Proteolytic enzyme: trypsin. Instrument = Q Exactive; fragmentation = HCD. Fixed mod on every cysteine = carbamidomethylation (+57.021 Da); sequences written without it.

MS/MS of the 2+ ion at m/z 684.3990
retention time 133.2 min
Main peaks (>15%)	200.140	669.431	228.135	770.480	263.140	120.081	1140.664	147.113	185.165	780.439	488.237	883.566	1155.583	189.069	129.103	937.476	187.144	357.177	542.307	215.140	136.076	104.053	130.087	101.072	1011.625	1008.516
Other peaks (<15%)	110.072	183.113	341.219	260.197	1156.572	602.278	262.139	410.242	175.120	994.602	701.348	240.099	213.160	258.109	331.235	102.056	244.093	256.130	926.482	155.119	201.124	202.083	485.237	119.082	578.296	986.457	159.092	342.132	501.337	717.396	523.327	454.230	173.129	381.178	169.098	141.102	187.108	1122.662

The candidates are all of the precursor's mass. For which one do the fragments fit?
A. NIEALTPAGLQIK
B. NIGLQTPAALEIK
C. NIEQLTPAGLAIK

C

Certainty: firm, 99%
Matched peaks: 101.072 = imm Q, 102.056 = imm E, 129.103 = y1-H2O, 130.087 = y1-NH3, 141.102 = int. PA-CO, 147.113 = y1, 169.098 = int. PA, 187.144 = int. LT-CO, 200.140 = a2, 215.140 = int. LT, 228.135 = b2, 240.099 = int. EQ-H2O, 258.109 = int. EQ, 260.197 = y2, 331.235 = y3, 357.177 = b3, 410.242 = int. PAGLA, 485.237 = b4, 501.337 = y5, 523.327 = int. PAGLAI, 669.431 = y7, 770.480 = y8, 883.566 = y9, 994.602 = y10-NH3, 1011.625 = y10, 1122.662 = y11-H2O, 1140.664 = y11